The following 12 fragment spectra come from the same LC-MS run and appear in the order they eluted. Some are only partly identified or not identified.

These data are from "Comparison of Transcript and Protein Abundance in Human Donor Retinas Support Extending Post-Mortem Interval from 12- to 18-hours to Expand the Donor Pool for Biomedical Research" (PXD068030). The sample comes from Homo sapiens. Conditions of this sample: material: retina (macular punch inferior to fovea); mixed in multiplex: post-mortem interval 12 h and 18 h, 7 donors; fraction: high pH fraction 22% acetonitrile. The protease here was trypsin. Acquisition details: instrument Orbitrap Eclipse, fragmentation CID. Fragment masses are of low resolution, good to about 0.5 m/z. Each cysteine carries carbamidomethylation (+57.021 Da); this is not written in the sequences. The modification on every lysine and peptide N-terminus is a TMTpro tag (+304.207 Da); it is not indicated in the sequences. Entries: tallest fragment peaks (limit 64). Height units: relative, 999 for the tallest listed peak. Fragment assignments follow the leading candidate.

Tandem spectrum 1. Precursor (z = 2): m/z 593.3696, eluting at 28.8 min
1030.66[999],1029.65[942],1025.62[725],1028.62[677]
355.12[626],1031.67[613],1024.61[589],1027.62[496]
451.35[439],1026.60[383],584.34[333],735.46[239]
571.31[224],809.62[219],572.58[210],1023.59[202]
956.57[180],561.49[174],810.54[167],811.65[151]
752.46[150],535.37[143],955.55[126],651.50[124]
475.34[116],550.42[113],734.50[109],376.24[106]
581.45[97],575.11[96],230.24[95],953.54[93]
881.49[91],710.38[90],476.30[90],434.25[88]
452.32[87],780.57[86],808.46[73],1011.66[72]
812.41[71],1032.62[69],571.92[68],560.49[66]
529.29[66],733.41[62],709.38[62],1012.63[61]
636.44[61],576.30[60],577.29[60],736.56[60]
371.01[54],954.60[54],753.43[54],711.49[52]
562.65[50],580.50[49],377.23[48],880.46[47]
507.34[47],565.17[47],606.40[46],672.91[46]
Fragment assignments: no ion series assigned
Ranking: no reliable match
Measured neutral mass: 1184.725 Da

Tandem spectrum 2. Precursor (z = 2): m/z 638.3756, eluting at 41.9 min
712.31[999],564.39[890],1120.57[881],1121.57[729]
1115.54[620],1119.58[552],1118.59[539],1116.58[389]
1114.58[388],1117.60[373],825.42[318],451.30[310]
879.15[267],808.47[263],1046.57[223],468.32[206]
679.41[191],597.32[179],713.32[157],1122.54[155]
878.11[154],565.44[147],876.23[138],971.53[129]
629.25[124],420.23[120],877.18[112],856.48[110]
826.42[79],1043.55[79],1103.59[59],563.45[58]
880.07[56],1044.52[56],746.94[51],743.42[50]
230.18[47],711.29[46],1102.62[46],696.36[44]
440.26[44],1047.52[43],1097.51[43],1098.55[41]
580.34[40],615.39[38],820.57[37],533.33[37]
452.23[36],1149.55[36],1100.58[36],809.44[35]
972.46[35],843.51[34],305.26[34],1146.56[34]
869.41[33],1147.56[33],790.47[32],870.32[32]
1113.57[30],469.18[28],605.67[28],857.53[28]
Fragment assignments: no ion series assigned
Ranking: unassigned
Measured neutral mass: 1274.737 Da

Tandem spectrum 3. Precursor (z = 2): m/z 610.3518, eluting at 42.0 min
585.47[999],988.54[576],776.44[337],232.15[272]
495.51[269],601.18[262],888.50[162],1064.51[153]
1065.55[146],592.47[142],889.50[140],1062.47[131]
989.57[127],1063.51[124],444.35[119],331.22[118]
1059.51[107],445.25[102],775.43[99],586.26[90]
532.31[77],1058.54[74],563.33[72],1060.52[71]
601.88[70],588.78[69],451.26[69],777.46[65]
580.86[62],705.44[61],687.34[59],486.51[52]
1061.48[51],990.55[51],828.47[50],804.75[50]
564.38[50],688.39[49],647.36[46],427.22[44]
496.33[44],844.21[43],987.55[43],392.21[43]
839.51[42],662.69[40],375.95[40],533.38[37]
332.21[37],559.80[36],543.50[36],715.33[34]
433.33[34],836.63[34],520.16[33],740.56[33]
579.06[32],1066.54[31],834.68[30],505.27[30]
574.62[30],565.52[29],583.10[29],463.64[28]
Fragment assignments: no ion series assigned
Ranking: no reliable match
Measured neutral mass: 1218.689 Da

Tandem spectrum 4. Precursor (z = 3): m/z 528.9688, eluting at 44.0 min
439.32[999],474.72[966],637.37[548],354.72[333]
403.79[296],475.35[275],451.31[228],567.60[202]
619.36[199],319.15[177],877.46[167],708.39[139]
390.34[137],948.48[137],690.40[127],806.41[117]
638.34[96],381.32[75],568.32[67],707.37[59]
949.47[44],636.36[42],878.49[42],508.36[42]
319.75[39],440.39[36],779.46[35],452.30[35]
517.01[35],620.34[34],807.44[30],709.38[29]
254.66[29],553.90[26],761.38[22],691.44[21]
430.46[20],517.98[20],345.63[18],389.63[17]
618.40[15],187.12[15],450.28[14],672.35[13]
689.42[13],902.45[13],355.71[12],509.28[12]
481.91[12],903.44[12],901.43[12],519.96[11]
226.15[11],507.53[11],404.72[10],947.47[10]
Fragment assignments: no ion series assigned
Ranking: no reliable match
Measured neutral mass: 1583.885 Da

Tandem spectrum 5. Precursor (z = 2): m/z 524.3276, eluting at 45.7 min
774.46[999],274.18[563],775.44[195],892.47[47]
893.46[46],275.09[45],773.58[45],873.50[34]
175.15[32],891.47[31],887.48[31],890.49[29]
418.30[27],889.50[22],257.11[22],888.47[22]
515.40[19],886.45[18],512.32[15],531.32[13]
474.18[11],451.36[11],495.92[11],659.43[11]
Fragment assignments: no ion series assigned
Ranking: no reliable match
Measured neutral mass: 1046.641 Da

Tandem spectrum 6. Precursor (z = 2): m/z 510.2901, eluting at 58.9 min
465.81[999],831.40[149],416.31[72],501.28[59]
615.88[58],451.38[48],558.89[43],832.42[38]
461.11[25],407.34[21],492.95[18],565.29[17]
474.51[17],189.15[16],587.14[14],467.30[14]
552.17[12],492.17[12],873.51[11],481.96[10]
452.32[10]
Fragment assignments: no ion series assigned
Ranking: none found
Measured neutral mass: 1018.566 Da

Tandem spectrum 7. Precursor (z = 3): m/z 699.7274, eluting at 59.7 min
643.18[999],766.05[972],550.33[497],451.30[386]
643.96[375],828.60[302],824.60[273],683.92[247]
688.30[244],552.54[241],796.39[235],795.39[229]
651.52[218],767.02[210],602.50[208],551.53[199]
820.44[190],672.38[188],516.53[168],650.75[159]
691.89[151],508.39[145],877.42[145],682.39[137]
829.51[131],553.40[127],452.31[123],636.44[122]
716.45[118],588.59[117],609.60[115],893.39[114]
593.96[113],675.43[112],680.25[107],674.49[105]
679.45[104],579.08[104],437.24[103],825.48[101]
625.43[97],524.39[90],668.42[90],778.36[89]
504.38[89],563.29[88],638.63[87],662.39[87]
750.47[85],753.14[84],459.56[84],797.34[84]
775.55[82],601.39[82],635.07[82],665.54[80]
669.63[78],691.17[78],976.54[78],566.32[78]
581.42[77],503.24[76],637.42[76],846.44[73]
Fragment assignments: 451.30 is y1; 452.31 is y1 isotope; 516.53 is b7 2+; 566.32 is y2; 581.42 is y8-H2O 2+; 602.50 is b9 2+; 643.18 is b10-H2O 2+; 680.25 is y3; 795.39 is y4
Ranking:
- EQSAVVLATVDNDK (confidence 70%)
Measured neutral mass: 2096.160 Da

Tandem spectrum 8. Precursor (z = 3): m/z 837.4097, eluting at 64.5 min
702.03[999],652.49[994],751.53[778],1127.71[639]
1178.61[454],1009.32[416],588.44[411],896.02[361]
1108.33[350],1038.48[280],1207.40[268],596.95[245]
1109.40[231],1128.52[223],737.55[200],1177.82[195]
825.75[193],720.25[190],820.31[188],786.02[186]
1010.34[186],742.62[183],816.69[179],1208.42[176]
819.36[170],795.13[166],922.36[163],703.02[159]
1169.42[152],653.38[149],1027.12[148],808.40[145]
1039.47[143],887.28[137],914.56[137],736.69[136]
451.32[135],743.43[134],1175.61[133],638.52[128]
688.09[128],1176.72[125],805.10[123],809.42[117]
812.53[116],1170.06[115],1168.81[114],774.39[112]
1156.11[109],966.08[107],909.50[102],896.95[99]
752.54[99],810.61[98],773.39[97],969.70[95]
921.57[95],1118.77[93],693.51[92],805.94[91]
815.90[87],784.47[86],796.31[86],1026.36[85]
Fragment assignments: no ion series assigned
Ranking: not identified
Measured neutral mass: 2509.207 Da

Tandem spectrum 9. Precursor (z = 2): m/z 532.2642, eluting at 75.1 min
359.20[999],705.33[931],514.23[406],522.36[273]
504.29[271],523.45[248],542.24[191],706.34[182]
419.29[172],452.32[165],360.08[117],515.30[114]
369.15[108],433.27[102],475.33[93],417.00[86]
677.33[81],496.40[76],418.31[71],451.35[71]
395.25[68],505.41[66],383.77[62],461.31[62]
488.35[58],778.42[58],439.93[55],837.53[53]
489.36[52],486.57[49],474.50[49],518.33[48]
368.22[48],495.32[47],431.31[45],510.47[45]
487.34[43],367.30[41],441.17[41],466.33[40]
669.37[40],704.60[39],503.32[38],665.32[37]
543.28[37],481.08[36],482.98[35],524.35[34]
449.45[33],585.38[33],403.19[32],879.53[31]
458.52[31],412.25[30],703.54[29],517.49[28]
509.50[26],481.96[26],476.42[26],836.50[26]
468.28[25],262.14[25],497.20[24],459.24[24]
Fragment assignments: no ion series assigned
Ranking: no peptide assigned
Measured neutral mass: 1062.514 Da

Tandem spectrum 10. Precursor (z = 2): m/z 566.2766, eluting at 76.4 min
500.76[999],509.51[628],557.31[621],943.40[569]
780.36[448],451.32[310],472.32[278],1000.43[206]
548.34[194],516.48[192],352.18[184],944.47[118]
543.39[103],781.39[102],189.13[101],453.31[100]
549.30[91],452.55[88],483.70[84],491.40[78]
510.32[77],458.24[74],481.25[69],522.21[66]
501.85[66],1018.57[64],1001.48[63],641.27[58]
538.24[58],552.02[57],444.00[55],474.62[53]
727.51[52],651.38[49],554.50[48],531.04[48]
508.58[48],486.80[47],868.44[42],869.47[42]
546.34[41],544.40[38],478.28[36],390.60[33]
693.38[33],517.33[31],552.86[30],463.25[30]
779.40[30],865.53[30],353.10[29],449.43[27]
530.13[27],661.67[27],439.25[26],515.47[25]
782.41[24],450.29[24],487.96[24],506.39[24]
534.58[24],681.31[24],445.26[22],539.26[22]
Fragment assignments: no ion series assigned
Ranking: unassigned
Measured neutral mass: 1130.539 Da

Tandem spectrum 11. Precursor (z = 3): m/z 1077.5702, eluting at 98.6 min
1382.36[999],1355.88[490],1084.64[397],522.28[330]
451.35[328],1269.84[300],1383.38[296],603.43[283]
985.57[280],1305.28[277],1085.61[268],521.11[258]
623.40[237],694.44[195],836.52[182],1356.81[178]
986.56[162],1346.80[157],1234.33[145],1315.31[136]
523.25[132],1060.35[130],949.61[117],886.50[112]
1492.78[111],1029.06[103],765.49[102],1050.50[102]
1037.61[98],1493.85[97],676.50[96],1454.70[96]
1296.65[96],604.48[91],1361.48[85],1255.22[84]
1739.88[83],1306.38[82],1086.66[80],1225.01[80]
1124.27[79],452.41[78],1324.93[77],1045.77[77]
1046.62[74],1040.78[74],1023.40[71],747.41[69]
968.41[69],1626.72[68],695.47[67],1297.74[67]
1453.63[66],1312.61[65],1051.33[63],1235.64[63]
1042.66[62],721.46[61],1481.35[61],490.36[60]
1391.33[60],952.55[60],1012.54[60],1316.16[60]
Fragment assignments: 451.35 is y1; 452.41 is y1 isotope; 490.36 is b2; 522.28 is y2; 523.25 is y2 isotope; 603.43 is b3; 604.48 is b3 isotope; 623.40 is y3; 676.50 is y4-H2O; 694.44 is y4; 695.47 is y4 isotope; 765.49 is y5; 836.52 is y6; 886.50 is b6; 985.57 is b7; 986.56 is b7 isotope; 1084.64 is b8; 1085.61 is b8 isotope; 1296.65 is b10; 1297.74 is b10 isotope; 1492.78 is y12; 1493.85 is y12 isotope
Ranking:
- GQIPADVVPDPVDMPLEMADAAATAK (confidence 99%)
Share of listed intensity explained: 40%
Protein: CAP-Gly domain-containing linker protein 4 (CLIP4, Q8N3C7)
Measured neutral mass: 3229.689 Da

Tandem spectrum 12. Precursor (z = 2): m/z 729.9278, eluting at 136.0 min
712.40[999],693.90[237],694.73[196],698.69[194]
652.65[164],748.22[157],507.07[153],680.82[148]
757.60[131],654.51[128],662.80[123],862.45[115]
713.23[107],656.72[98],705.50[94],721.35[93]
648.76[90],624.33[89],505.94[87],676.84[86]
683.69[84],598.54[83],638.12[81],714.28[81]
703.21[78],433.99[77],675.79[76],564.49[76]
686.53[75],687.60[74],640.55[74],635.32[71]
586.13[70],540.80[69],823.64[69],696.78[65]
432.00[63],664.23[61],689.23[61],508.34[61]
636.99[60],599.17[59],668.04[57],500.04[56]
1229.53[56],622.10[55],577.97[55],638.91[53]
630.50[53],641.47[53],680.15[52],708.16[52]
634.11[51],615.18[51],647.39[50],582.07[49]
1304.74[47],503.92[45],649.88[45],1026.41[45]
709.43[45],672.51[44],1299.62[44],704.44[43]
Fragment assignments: no ion series assigned
Ranking: unidentified
Measured neutral mass: 1457.841 Da